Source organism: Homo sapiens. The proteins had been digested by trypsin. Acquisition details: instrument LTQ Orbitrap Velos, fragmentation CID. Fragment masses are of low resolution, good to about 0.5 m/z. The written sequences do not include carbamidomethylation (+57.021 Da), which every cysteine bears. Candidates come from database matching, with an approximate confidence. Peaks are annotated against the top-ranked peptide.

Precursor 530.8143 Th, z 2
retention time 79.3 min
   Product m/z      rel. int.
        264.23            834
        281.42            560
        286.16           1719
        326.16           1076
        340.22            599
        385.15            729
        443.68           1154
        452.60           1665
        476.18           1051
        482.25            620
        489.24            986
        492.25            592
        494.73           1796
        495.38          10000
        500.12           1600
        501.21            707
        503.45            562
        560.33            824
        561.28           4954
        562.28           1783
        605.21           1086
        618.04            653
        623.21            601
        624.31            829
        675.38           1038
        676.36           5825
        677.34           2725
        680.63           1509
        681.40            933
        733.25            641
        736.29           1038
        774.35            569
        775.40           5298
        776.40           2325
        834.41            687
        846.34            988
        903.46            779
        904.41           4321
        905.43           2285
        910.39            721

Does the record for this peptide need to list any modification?
Yes. Modification list: a SILAC label on K10.

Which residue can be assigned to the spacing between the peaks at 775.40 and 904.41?
With a residue mass of 129.04, glutamate (E) matches the gap of 129.01.

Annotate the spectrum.
mz,ion
264.23,y2
286.16,b3
385.15,b4
443.68,y8-18^2
452.60,y8^2
482.25,b5-18
500.12,b5
501.21,b5+i
561.28,y5
562.28,y5+i
676.36,y6
677.34,y6+i
775.40,y7
776.40,y7+i
904.41,y8
905.43,y8+i
910.39,b9

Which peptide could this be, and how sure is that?
GVEVDPSLIK[+4.0251]
Conf.: 99%
Alternatives: none in contention

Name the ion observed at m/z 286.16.
What appears at m/z 286.16 is b3, namely the first 3 residues (GVE), charge 1+.

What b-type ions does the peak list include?
b3, b4, b5 and b9.